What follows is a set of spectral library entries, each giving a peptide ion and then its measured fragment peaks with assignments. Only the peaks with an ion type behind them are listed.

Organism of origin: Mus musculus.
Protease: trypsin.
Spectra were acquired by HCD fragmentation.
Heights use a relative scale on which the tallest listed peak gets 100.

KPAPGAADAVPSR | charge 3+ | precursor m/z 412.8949
60.045, int 6 imm. S
70.066, int 29 imm. P
72.081, int 74 imm. V
84.081, int 36 imm. K-NH3
88.040, int 10 imm. D
105.066, int 3 b2-NH3(2+)
112.087, int 3 imm. R-NH3
157.097, int 3 internal-PS-CO
175.119, int 45 y1
180.105, int 21 y3(2+)
185.092, int 8 internal-PS
187.071, int 6 internal-AD
197.128, int 3 internal-VP
226.118, int 3 internal-APG
226.155, int 4 b2
229.639, int 3 y4(2+)
245.125, int 3 y2-NH3
262.151, int 4 y2
297.192, int 4 b3
341.193, int 7 y3-H2O
342.177, int 8 y3-NH3
354.689, int 3 b8(2+)
359.204, int 100 y3
390.207, int 3 b9(2+)
451.266, int 10 b5
458.271, int 14 y4
512.282, int 6 y5-NH3
522.304, int 15 b6
529.308, int 13 y5
708.367, int 4 b8
Certainty: firm

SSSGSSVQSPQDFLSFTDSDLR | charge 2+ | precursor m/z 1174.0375
175.119, int 9 y1
288.203, int 59 y2
341.147, int 6 internal-PQD
490.262, int 29 y4
574.252, int 6 b7-H2O
706.336, int 10 y6
940.431, int 37 y8
1200.587, int 38 y10
1315.618, int 21 y11
1540.727, int 100 y13
1627.761, int 52 y14
1738.793, int 21 y15-NH3
1739.790, int 27 y15-NH3 isotope
1755.813, int 20 y15
Certainty: firm

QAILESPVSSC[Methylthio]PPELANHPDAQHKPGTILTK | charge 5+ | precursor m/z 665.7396
147.113, int 6 y1
169.133, int 7 internal-PV-CO
195.113, int 8 internal-PP
197.129, int 5 internal-PV
248.160, int 7 y2
284.161, int 5 internal-SPV
313.187, int 7 b3
537.303, int 4 b5-H2O
597.355, int 6 y11(2+)
624.335, int 25 b6-H2O
642.345, int 22 b6
689.704, int 24 y19(3+)
703.394, int 12 y13(2+)
722.055, int 100 y20(3+)
729.450, int 31 y7
739.400, int 5 b7
771.722, int 7 y21(3+)
828.944, int 5 y15(2+)
829.746, int 5 y23(3+)
838.465, int 6 b8
864.464, int 7 y16(2+)
921.005, int 6 y17(2+)
985.531, int 4 y18(2+)
1034.052, int 32 y19(2+)
1073.572, int 4 y20-H2O(2+)
1082.578, int 18 y20(2+)
Certainty: firm

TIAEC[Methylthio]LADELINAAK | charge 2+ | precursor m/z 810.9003
129.102, int 3 y1-H2O
147.113, int 5 y1
173.092, int 5 internal-AE-CO
185.129, int 3 internal-IA
187.071, int 4 internal-AD
187.144, int 100 a2
201.087, int 18 internal-AE
201.123, int 7 y2-NH3
215.139, int 44 b2
218.150, int 6 y2
268.165, int 3 b3-H2O
286.176, int 16 b3
289.187, int 6 y3
314.171, int 3 internal-IAE
316.114, int 7 internal-ADE
350.084, int 13 internal-AEC[Methylthio]
358.160, int 3 internal-DEL
386.203, int 3 y4-NH3
397.208, int 3 b4-H2O
403.230, int 22 y4
415.219, int 7 b4
429.197, int 5 internal-LADE
463.168, int 4 internal-IAEC[Methylthio]
516.314, int 16 y5
546.205, int 6 b5-H2O
564.216, int 3 b5
629.398, int 8 y6
758.442, int 10 y7
873.469, int 26 y8
944.505, int 63 y9
1057.589, int 19 y10
1206.586, int 29 y11
1335.629, int 15 y12
1406.665, int 39 y13
Certainty: firm